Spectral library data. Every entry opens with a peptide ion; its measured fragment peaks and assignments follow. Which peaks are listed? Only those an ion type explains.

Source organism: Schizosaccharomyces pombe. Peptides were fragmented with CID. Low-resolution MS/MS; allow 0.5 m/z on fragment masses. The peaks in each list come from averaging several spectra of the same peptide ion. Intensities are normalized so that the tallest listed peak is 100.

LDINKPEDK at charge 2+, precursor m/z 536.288
mass = 201.20, ab = 7.2, ion = a2
mass = 229.10, ab = 12.0, ion = b2
mass = 262.10, ab = 47.0, ion = y2
mass = 342.20, ab = 8.6, ion = b3
mass = 365.90, ab = 10.6, ion = y6²⁺
mass = 422.40, ab = 100.0, ion = y7²⁺
mass = 456.30, ab = 6.1, ion = b4
mass = 479.90, ab = 32.2, ion = y8²⁺
mass = 488.30, ab = 52.0, ion = y4
mass = 489.30, ab = 7.5, ion = y4+i
mass = 567.30, ab = 6.5, ion = b5-NH3
mass = 584.20, ab = 12.5, ion = b5
mass = 598.30, ab = 10.0, ion = y5-H2O
mass = 616.40, ab = 27.0, ion = y5
mass = 617.30, ab = 6.3, ion = y5+i
mass = 730.30, ab = 57.0, ion = y6
mass = 731.40, ab = 12.1, ion = y6+i
mass = 792.30, ab = 4.9, ion = b7-H2O
mass = 793.40, ab = 5.4, ion = b7-NH3
mass = 810.50, ab = 45.8, ion = b7
mass = 811.40, ab = 13.7, ion = b7+i
mass = 825.40, ab = 5.5, ion = y7-H2O
mass = 826.40, ab = 6.6, ion = y7-NH3
mass = 843.40, ab = 28.5, ion = y7
mass = 844.50, ab = 8.0, ion = y7+i
mass = 925.30, ab = 21.9, ion = b8
How sure: 99%

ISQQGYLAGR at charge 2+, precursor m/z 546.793
mass = 201.10, ab = 9.1, ion = b2
mass = 232.20, ab = 31.4, ion = y2
mass = 303.20, ab = 40.9, ion = y3
mass = 311.20, ab = 10.4, ion = b3-H2O
mass = 416.30, ab = 62.2, ion = y4
mass = 417.30, ab = 16.2, ion = y4+i
mass = 429.20, ab = 14.5, ion = a4
mass = 446.90, ab = 56.5, ion = y8²⁺
mass = 457.40, ab = 18.3, ion = b4
mass = 490.20, ab = 33.9, ion = y9²⁺
mass = 514.30, ab = 14.3, ion = b5
mass = 579.40, ab = 33.0, ion = y5
mass = 636.40, ab = 100.0, ion = y6
mass = 637.40, ab = 27.5, ion = y6+i
mass = 677.40, ab = 13.9, ion = b6
mass = 764.40, ab = 75.6, ion = y7
mass = 765.50, ab = 17.3, ion = y7+i
mass = 790.50, ab = 12.7, ion = b7
mass = 844.50, ab = 15.6, ion = b8-NH3
mass = 861.40, ab = 21.2, ion = b8
mass = 875.50, ab = 9.0, ion = y8-NH3
mass = 892.50, ab = 15.6, ion = y8
mass = 979.60, ab = 15.0, ion = y9
How sure: 99%

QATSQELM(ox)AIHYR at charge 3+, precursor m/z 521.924
mass = 283.20, ab = 30.7, ion = b3-H2O
mass = 338.30, ab = 32.6, ion = y2
mass = 403.80, ab = 46.0, ion = y6²⁺
mass = 455.80, ab = 95.0, ion = y11³⁺
mass = 460.30, ab = 74.5, ion = y7²⁺
mass = 475.30, ab = 87.6, ion = y3
mass = 476.30, ab = 24.5, ion = y3+i
mass = 488.70, ab = 36.0, ion = b9²⁺
mass = 588.60, ab = 100.0, ion = y4 or y9²⁺
mass = 604.80, ab = 38.8, ion = b11-H2O²⁺
mass = 632.50, ab = 79.9, ion = y10²⁺
mass = 659.40, ab = 50.5, ion = y5
mass = 660.30, ab = 15.4, ion = y5+i
mass = 683.10, ab = 96.8, ion = y11²⁺
mass = 806.40, ab = 33.4, ion = y6
How sure: 99%

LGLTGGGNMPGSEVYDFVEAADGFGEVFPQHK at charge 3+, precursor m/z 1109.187
mass = 509.30, ab = 7.1, ion = y4
mass = 573.40, ab = 6.2, ion = y10²⁺
mass = 656.40, ab = 6.1, ion = y5
mass = 755.40, ab = 3.7, ion = y6
mass = 783.30, ab = 11.9, ion = b9-H2O
mass = 801.40, ab = 9.3, ion = b9
mass = 941.50, ab = 6.6, ion = y8
mass = 942.50, ab = 3.0, ion = y8+i
mass = 1052.60, ab = 8.3, ion = y30³⁺
mass = 1145.40, ab = 9.8, ion = y10
mass = 1146.40, ab = 5.2, ion = y10+i
mass = 1214.50, ab = 4.6, ion = y22²⁺
mass = 1260.60, ab = 4.8, ion = y11
mass = 1261.70, ab = 3.7, ion = y11+i
mass = 1263.20, ab = 100.0, ion = y23²⁺
mass = 1329.00, ab = 19.2, ion = y24²⁺
mass = 1385.40, ab = 8.6, ion = y25²⁺
mass = 1414.60, ab = 12.6, ion = y26²⁺
mass = 1442.80, ab = 14.3, ion = y27²⁺
mass = 1471.40, ab = 28.6, ion = y28²⁺
How sure: 99%

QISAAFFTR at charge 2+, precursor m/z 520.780
mass = 276.10, ab = 2.4, ion = y2
mass = 383.20, ab = 2.9, ion = b4-NH3
mass = 423.20, ab = 12.0, ion = y3
mass = 454.20, ab = 9.1, ion = b5-NH3
mass = 511.80, ab = 100.0, ion = parent-H2O²⁺
mass = 570.40, ab = 9.9, ion = y4
mass = 601.20, ab = 6.4, ion = b6-NH3
mass = 641.30, ab = 6.8, ion = y5
mass = 799.40, ab = 5.8, ion = y7
How sure: 99%

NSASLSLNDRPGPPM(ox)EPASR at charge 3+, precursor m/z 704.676
mass = 527.80, ab = 27.3, ion = y10²⁺
mass = 606.00, ab = 9.4, ion = y11²⁺
mass = 655.60, ab = 16.3, ion = b13²⁺
mass = 663.60, ab = 17.4, ion = y12²⁺
mass = 720.70, ab = 51.6, ion = y13²⁺
mass = 777.00, ab = 50.4, ion = y14²⁺
mass = 820.70, ab = 100.0, ion = y15²⁺
mass = 877.00, ab = 46.1, ion = y16²⁺
mass = 920.50, ab = 72.1, ion = y17²⁺
mass = 956.20, ab = 39.6, ion = y18²⁺
How sure: 99%